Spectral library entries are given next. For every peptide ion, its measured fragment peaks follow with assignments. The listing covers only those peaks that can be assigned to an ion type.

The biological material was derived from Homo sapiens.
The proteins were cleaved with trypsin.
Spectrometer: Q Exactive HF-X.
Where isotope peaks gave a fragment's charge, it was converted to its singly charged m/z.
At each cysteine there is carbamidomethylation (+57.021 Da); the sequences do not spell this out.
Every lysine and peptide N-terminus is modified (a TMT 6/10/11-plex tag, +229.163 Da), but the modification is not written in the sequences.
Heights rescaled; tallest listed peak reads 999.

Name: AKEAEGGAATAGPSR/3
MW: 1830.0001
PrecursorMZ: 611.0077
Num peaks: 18
175.119 768 y1
230.170 994 cleaved tag
342.177 381 y3-17
399.198 334 y4-17
494.299 225 b5(2+)
759.512 249 a3
787.507 702 b3
844.427 288 y10
858.546 244 b4
1044.508 348 y12
1101.631 499 b7
1144.673 252 a8
1172.668 916 b8
1243.705 999 b9
1326.742 421 b10-18
1344.751 653 b10
1397.781 231 b11-18
1472.813 406 b12
ID confidence: confident, 99%

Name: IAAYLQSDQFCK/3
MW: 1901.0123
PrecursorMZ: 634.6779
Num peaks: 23
101.071 173 immonium Q
120.081 207 immonium F
136.076 199 immonium Y
203.066 63 int. SD
230.170 461 cleaved tag
242.150 52 int. LQ
313.114 51 int. QSD-18
315.259 84 a1
331.125 56 int. QSD
343.254 148 b1
376.276 464 y1
414.291 233 b2
457.334 51 a3
485.328 670 b3
536.306 619 y2
620.397 106 a4
648.392 999 b4
683.375 281 y3
761.476 312 b5
794.407 122 y4-17
811.433 66 y4
889.535 78 b6
1013.492 70 y6
ID confidence: confident, 99%

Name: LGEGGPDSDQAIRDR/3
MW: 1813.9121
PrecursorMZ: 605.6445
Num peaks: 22
112.087 116 immonium R-17
175.119 788 y1
213.087 141 int. PD
230.170 625 cleaved tag
290.146 130 y2
315.259 119 a1
343.254 172 b1
400.275 99 b2
429.220 146 y3-17
529.318 227 b3
542.304 137 y4-17
586.339 227 b4
613.340 183 y5-17
615.369 96 a5
643.361 605 b5
741.399 125 y6-17
758.426 999 y6
855.440 385 b7
943.463 95 y8-17
960.485 789 y8
1057.499 332 b9
1286.608 199 y12
ID confidence: confident, 99%